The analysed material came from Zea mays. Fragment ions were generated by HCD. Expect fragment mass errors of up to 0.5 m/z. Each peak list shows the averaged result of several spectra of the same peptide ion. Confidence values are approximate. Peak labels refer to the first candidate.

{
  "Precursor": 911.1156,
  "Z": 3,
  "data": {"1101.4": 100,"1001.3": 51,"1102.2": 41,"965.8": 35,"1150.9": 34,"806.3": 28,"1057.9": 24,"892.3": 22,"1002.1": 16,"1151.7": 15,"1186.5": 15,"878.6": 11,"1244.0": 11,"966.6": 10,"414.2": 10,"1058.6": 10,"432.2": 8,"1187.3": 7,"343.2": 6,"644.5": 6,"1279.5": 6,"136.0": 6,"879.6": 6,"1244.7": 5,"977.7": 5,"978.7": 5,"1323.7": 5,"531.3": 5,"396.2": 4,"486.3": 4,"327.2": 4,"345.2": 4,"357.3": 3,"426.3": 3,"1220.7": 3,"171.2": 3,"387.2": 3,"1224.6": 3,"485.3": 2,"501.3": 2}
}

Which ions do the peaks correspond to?
immonium Y	136.0
b4-H2O	343.2
b5-H2O	414.2
b5	432.2
b6	531.3
y6	644.5
y14^2	806.3
y8	878.6
y8 M+1	879.6
y16^2	892.3
y17^2	965.8
y9	977.7
y18^2	1001.3
y19^2	1057.9
y20^2	1101.4
y21^2	1150.9
y22^2	1186.5
y11	1220.7
y23^2	1244.0

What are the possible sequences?
SSADAVSLAFGDAYRNEVYAATVTPR
P(correct): 99%
Competing matches: none found

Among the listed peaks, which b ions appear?
b5 and b6.

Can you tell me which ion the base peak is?
m/z 1101.4 is assigned as y20^2, that is, the last 20 residues (SLAFGDAYRNEVYAATVTPR), charge 2+.

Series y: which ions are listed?
y6, y8, y9, y11, y14, y16, y17, y18, y19, y20, y21, y22 and y23.

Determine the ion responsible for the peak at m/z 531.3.
m/z 531.3 is assigned as b6, that is, the first 6 residues (SSADAV), charge 1+.